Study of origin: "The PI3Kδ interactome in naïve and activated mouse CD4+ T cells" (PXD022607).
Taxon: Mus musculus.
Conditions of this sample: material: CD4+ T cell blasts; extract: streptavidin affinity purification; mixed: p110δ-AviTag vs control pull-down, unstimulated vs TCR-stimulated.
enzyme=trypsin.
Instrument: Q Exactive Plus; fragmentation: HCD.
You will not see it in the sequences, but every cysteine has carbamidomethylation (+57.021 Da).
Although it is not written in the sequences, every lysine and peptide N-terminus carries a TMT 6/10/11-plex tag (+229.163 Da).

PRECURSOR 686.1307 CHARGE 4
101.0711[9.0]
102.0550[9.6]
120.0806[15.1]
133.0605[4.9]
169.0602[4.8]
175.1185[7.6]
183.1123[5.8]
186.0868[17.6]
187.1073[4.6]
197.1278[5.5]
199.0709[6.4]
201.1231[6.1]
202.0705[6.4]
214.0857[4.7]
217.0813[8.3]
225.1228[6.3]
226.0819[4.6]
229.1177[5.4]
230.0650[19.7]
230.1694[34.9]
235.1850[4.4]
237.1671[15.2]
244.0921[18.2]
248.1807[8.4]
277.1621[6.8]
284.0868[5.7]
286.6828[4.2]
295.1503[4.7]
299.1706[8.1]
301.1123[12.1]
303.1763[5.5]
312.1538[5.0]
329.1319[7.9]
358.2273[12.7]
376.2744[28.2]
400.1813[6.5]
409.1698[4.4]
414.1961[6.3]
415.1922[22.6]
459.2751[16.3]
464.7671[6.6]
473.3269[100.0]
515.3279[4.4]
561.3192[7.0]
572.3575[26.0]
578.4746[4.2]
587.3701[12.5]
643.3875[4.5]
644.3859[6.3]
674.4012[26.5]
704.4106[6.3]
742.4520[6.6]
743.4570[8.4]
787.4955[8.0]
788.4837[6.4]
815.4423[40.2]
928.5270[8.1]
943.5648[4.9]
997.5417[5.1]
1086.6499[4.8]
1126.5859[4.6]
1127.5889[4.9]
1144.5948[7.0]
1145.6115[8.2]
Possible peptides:
1. QTLDQLSEIGQDVGQLLSNPK, 0.99
Elemental formula: C113[13C]8H203N29[15N]2O40
Theoretical neutral mass: 2740.5013 Da
Precursor mass error: -2.8 ppm
Share of listed intensity explained: 65%
Bond coverage: 10 of 20
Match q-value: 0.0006
Neutral mass: 2740.494 Da
Residues the ladder does not order: D4-Q5, S7-E8, I9-L17
Ions assigned:
101.0711[9.0] = immonium Q
102.0550[9.6] = immonium E
120.0806[15.1] = n/a
133.0605[4.9] = n/a
169.0602[4.8] = n/a
175.1185[7.6] = n/a
183.1123[5.8] = internal LS-H2O
186.0868[17.6] = internal GQ
187.1073[4.6] = n/a
197.1278[5.5] = n/a
199.0709[6.4] = internal SE-H2O
201.1231[6.1] = internal LS
202.0705[6.4] = n/a
214.0857[4.7] = n/a
217.0813[8.3] = internal SE
225.1228[6.3] = n/a
226.0819[4.6] = n/a
229.1177[5.4] = internal LD
230.0650[19.7] = n/a
230.1694[34.9] = intact tag
235.1850[4.4] = n/a
237.1671[15.2] = y(2)^2
244.0921[18.2] = internal DQ
248.1807[8.4] = n/a
277.1621[6.8] = n/a
284.0868[5.7] = n/a
286.6828[4.2] = n/a
295.1503[4.7] = n/a
299.1706[8.1] = internal IGQ
301.1123[12.1] = internal GQD
303.1763[5.5] = n/a
312.1538[5.0] = n/a
329.1319[7.9] = n/a
358.2273[12.7] = b(1)
376.2744[28.2] = y(1)
400.1813[6.5] = internal GQDV
409.1698[4.4] = n/a
414.1961[6.3] = internal IGQD
415.1922[22.6] = n/a
459.2751[16.3] = b(2)
464.7671[6.6] = n/a
473.3269[100.0] = y(2)
515.3279[4.4] = n/a
561.3192[7.0] = n/a
572.3575[26.0] = b(3)
578.4746[4.2] = n/a
587.3701[12.5] = y(3)
643.3875[4.5] = n/a
644.3859[6.3] = n/a
674.4012[26.5] = y(4)
704.4106[6.3] = n/a
742.4520[6.6] = n/a
743.4570[8.4] = n/a
787.4955[8.0] = n/a
788.4837[6.4] = n/a
815.4423[40.2] = b(5)
928.5270[8.1] = b(6)
943.5648[4.9] = n/a
997.5417[5.1] = b(7)-H2O
1086.6499[4.8] = n/a
1126.5859[4.6] = b(8)-H2O
1127.5889[4.9] = b(8)-H2O iso1
1144.5948[7.0] = b(8)
1145.6115[8.2] = n/a